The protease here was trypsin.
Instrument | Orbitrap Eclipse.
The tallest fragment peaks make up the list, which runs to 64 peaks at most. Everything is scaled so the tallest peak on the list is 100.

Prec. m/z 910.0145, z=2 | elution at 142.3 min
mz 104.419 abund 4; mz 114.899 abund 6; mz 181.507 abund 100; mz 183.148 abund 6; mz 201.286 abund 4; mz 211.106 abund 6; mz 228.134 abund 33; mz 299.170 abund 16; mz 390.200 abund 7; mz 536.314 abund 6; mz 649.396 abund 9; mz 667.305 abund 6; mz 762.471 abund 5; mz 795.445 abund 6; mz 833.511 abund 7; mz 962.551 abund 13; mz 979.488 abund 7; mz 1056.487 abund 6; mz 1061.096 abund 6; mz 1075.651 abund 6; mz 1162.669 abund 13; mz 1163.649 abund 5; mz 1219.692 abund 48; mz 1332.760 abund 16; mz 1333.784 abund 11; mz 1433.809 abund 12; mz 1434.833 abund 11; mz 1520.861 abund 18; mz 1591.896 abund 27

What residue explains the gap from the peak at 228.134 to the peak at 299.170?
The observed gap, 71.036, agrees with the residue mass of alanine (A), 71.037.

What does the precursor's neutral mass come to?
Subtract 1.00728 from the m/z and multiply the result by 2: 1818.014 Da.

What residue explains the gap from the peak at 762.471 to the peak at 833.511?
Measured gap 71.040 versus residue mass 71.037: a match to alanine (A).

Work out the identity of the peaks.
211.106 b2-NH3; 228.134 b2; 299.170 b3; 390.200 int LEF; 536.314 y4; 649.396 y5; 762.471 y6; 833.511 y7; 962.551 y8; 1075.651 y9; 1162.669 y10; 1219.692 y11; 1332.760 y12; 1433.809 y13; 1520.861 y14; 1591.896 y15

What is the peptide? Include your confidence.
VQASTLGSLEALLEFLK
Estimated confidence: 0.99

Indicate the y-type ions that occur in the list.
y4, y5, y6, y7, y8, y9, y10, y11, y12, y13, y14 and y15.

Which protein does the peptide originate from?
Eukaryotic translation initiation factor 5B (EIF5B, O60841), residues 983 to 999.

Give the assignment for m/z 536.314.
The annotation at m/z 536.314 is y4, which stands for the last 4 residues (EFLK), charge 1+.

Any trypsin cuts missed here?
No.